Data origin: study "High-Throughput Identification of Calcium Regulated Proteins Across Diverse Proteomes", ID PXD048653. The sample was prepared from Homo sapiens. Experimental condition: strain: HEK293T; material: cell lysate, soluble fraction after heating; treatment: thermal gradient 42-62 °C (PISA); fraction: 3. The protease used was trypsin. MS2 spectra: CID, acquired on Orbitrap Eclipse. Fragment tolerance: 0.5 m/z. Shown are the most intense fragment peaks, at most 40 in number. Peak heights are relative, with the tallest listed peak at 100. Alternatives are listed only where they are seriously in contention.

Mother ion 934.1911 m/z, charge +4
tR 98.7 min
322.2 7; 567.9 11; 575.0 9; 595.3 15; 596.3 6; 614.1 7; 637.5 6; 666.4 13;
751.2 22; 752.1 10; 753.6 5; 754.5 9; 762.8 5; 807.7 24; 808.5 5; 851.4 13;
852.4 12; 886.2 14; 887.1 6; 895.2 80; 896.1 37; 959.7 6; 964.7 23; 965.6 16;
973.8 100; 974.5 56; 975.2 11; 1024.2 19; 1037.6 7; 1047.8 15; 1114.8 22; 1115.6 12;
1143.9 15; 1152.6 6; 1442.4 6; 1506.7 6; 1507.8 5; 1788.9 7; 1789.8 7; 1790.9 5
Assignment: (+304.21)-DRWEEAGPPSALSSSAPGQGPEADGQWASADFR
Estimated probability: 90%
Mods: a TMTpro tag on the N-terminus
Calculated mass: 3732.7365 Da
Error: -0.3 ppm
Intensity explained: 53%
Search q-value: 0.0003
Order not fixed by the main ion series: D1-G7, P8-A11, S14-A16, P17-Q19, G20-A23, G25-W27, S29-D31, F32-R33
Fragment ions:
322.2 7 y2; 567.9 11 none; 575.0 9 b7++; 595.3 15 y5; 596.3 6 y5 M+1; 614.1 7 none; 637.5 6 none; 666.4 13 y6;
751.2 22 b11++; 752.1 10 none; 753.6 5 none; 754.5 9 none; 762.8 5 none; 807.7 24 b12++; 808.5 5 none; 851.4 13 b13++;
852.4 12 none; 886.2 14 none; 887.1 6 none; 895.2 80 y17++; 896.1 37 none; 959.7 6 none; 964.7 23 none; 965.6 16 none;
973.8 100 y19++ or b16++; 974.5 56 none; 975.2 11 none; 1024.2 19 none; 1037.6 7 y9; 1047.8 15 none; 1114.8 22 b19++; 1115.6 12 none;
1143.9 15 none; 1152.6 6 y10; 1442.4 6 none; 1506.7 6 y14; 1507.8 5 y14 M+1; 1788.9 7 y17; 1789.8 7 y17 M+1; 1790.9 5 none